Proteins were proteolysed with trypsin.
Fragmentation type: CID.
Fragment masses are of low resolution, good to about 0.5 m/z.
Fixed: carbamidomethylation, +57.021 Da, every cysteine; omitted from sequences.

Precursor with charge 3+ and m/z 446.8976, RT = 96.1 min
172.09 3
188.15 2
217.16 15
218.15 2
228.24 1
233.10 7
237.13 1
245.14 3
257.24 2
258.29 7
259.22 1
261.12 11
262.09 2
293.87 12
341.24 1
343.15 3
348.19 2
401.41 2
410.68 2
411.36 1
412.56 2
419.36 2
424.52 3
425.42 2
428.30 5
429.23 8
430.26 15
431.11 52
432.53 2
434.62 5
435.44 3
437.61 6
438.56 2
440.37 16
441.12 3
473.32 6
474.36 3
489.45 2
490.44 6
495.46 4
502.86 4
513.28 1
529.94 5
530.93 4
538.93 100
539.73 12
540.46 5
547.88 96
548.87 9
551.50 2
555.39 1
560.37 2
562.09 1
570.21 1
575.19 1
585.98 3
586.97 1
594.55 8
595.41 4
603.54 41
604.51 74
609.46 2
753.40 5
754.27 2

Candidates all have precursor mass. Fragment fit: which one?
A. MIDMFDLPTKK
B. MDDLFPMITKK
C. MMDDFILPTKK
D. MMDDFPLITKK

Best fit: A

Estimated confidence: firm
Explained peaks: {"y5(2+)": 293.87, "y8(2+)": 490.44, "y9(2+)": 547.88, "y10(2+)": 604.51, "b2": 245.14, "b6": 753.40, "y9-18(2+)": 538.93, "a2": 217.16, "b6+i": 754.27}